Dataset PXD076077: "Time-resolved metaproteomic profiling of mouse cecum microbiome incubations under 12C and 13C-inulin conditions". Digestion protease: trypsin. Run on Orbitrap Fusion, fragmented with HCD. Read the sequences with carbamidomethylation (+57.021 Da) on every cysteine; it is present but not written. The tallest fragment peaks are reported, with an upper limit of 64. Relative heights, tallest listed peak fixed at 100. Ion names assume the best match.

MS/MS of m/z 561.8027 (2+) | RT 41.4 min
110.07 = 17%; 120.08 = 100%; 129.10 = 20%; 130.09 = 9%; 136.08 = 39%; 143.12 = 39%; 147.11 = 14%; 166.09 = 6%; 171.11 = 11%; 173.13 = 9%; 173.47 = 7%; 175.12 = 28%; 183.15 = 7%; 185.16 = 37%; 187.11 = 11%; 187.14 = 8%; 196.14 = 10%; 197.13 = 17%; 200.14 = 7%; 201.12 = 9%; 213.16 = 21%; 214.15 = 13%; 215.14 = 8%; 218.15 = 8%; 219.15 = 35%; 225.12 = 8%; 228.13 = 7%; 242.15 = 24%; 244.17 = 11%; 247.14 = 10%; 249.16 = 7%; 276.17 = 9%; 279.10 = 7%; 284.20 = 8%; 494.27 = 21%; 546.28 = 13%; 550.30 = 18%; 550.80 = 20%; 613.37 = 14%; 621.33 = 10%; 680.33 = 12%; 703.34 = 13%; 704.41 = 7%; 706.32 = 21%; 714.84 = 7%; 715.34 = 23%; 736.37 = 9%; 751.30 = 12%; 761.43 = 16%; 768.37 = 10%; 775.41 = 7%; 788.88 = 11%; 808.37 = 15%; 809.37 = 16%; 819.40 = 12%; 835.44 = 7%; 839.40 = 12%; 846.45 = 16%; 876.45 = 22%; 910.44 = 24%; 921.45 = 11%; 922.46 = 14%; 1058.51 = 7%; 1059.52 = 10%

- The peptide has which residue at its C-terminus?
  Arginine, symbol R.

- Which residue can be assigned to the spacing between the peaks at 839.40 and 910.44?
  The interval measures 71.04 and matches alanine (A), residue mass 71.04.

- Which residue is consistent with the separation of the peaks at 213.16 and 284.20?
  Peak-to-peak difference 71.04; matches alanine (A), residue mass 71.04.

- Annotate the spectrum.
  y1 (175.12), y5 (621.33), y6 (768.37), y7 (839.40), y8 (910.44), b2 (213.16), b3 (284.20), y7-CH4SO (775.41), y8-CH4SO (846.45), a2 (185.16), imm(F) (120.08)

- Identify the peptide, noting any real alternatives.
    VLAAM(ox)FEGLR | 99%

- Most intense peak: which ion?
  The peak at m/z 120.08 is the ion imm(F), which here means the immonium ion of phenylalanine.

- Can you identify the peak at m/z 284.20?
  At m/z 284.20 the ion is b3, which denotes the first 3 residues (VLA), charge 1+.

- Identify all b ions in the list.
  b2 and b3.